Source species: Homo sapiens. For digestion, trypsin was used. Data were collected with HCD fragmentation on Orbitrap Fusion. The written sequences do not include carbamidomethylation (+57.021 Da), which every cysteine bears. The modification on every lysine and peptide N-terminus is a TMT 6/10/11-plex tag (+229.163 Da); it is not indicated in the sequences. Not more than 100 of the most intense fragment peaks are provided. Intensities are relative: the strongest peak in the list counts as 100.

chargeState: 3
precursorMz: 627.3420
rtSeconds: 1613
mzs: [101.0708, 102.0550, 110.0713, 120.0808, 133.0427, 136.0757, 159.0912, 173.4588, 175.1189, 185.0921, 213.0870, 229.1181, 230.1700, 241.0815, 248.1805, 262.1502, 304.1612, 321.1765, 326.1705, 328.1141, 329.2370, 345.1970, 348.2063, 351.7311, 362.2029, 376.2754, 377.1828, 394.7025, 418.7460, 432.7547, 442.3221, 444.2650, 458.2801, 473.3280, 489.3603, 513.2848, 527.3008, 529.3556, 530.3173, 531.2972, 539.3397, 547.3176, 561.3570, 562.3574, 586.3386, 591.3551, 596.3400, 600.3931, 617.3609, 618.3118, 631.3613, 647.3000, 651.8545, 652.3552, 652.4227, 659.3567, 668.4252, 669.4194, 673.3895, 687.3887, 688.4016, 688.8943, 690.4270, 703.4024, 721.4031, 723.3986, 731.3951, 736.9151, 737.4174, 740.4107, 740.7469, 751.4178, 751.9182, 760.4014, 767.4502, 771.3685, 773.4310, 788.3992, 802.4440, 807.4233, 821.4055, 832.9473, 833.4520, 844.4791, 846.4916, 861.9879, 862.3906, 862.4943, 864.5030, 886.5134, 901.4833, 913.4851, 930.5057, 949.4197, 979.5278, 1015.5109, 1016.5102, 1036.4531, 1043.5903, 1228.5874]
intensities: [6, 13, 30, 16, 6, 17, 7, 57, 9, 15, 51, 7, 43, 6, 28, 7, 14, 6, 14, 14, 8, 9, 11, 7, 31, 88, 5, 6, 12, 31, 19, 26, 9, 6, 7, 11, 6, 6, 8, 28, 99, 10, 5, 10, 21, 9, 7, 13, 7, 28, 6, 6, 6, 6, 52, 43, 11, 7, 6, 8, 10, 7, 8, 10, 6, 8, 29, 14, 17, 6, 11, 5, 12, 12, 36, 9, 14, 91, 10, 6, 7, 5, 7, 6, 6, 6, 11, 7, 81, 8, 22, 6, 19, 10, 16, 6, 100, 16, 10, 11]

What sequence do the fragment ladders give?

Precursor record: m/z 627.3420 | charge 3+ | neutral mass 1879.004 Da.

y-ion ladder, read starting at the C-terminus, from H2O plus a proton (19.018):
y1 376.2754: +357.2576 = K(+229.16)
y2 539.3397: +163.0643 = Y
y3 652.4227: +113.0830 = L/I
y4 767.4502: +115.0275 = D
y5 864.5030: +97.0528 = P
y6 979.5278: +115.0248 = D
MH+ minus the last y ion: 900.48 = a gap, left open

The b ions, taken from the N-terminus, build up from a proton (1.007):
b1 345.1970: +344.1897 = D with the terminal +229.16
b2 444.2650: +99.0680 = V
b3 531.2972: +87.0322 = S
b4 659.3567: +128.0595 = Q
b5 788.3992: +129.0425 = E
b6 901.4833: +113.0841 = L/I
b7 1016.5102: +115.0269 = D
b9 1228.5874: +212.0772 = a gap (could be D + P, in either order)
Last b -> MH+ - H2O (whole peptide): 633.41 = a gap, left open

The sequence assigned to this spectrum is DVSQELDPDLYK, and its computed mass is 1878.998 Da. These steps cannot tell L from I.

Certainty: 99%
Fragment ions: y1 = 376.2754; y2 = 539.3397; y3 = 652.4227; y4 = 767.4502; y5 = 864.5030; y5^2 = 432.7547; y6 = 979.5278; b1 = 345.1970; b2 = 444.2650; b3 = 531.2972; b4 = 659.3567; b5 = 788.3992; b6 = 901.4833; b7 = 1016.5102; b9 = 1228.5874; y5-18 = 846.4916; b3-18 = 513.2848; b5-17 = 771.3685; a4 = 631.3613; a5 = 760.4014; int DP-28 = 185.0921; int DP = 213.0870; int LD = 229.1181; int LDP = 326.1705; int DPD = 328.1141; imm Q = 101.0708; imm E = 102.0550; imm Y = 136.0757; tag ion = 230.1700